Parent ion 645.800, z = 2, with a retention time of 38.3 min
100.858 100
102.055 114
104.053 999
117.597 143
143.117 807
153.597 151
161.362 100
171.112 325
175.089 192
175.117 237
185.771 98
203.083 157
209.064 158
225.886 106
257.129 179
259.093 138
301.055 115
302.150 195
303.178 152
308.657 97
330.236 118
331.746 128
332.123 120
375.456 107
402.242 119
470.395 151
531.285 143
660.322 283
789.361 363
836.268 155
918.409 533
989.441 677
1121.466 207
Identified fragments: y1 +R (175.12), y2 +Q (303.18), y3 +V (402.24), y4 +E (531.29), y5 +E (660.32), y6 +E (789.36), y7 +E (918.41), y8 +A (989.44), b2 +GI (171.11), b3 +M (302.15), a2 (143.12), MA-CO internal (175.09), MA internal (203.08), MAE internal (332.12), imm(E) (102.06), imm(M) (104.05)
Sequence: GIMAEEEEVQR
Chance of being right: 99%
Elemental formula: C52H87N15O21S
Monoisotopic mass: 1289.5922 Da
Matched intensity: 71%
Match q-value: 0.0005
Source protein: Uncharacterized protein (NITMOv2_3166, A0A0K2GF28)
Location: 8-18
Neutral mass: 1289.585 Da
Residues the ladder does not order: G1-I2

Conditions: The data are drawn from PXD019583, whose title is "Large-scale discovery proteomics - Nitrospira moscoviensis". Organism: Nitrospira moscoviensis. Recorded for this sample: run type: fraction series; strain: M-1; genome: NZ_CP011801.1; material: cells; medium: NOB mineral salts medium with nitrite; setting: membrane bioreactor, steady state; extract: soluble protein fraction, high pH reversed-phase fractionated; fraction: high pH fraction 1. Proteolysis was carried out with trypsin. Acquisition was done on Q Exactive.